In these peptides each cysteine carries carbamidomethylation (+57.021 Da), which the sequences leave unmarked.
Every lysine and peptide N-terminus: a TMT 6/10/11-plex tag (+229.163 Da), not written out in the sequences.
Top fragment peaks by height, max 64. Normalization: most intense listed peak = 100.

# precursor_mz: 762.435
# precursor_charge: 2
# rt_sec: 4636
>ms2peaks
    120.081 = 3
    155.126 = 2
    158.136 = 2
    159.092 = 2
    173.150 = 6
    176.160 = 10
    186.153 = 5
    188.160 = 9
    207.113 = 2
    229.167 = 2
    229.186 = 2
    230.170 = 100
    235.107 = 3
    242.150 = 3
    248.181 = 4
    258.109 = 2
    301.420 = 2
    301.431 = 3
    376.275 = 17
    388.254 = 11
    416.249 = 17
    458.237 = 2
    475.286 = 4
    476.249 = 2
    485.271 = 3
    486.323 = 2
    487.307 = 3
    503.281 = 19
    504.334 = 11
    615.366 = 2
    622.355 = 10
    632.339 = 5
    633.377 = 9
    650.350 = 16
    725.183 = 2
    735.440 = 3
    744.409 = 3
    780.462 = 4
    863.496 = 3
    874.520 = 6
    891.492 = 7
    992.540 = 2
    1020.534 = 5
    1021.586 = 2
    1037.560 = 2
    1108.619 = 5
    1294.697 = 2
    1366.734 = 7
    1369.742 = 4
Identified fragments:
m/z 120.081: immonium F
m/z 159.092: immonium W
m/z 207.113: int SF-28
m/z 230.170: cleaved tag
m/z 235.107: int SF
m/z 242.150: int LQ
m/z 258.109: int QE
m/z 376.275: y1
m/z 388.254: a1
m/z 416.249: b1
m/z 475.286: a2
m/z 476.249: int SFLQ
m/z 485.271: b2-18
m/z 486.323: y2-18
m/z 487.307: y2-17
m/z 503.281: b2
m/z 504.334: y2
m/z 615.366: y3-18
m/z 622.355: a3
m/z 632.339: b3-18
m/z 633.377: y3
m/z 650.350: b3
m/z 744.409: y4-17
m/z 863.496: a5
m/z 874.520: y5
m/z 891.492: b5
m/z 992.540: a6
m/z 1020.534: b6
m/z 1021.586: y6
m/z 1108.619: y7
Peptide matches:
#1 WSFLQEQK (prob. 0.99)
Elemental formula: C66[13C]8H112N14[15N]2O18; Matched intensity: 80%; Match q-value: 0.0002; From protein: Keratin, type II cuticular Hb4 (Krt84, Q99M73); Location: 205-212; Order not fixed by the main ion series: L4-Q5

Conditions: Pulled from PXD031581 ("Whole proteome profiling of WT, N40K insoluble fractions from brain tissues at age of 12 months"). The sample under study is from Mus musculus. The sample: run type: fraction series; material: hippocampus; time: 12 months of age; extract: RIPA-insoluble fraction (8 M urea, 2% SDS); tmt mix: wild type and N40K transgenic; fraction: 30. The protein sample was treated with trypsin for digestion. Setup: Q Exactive HF, HCD.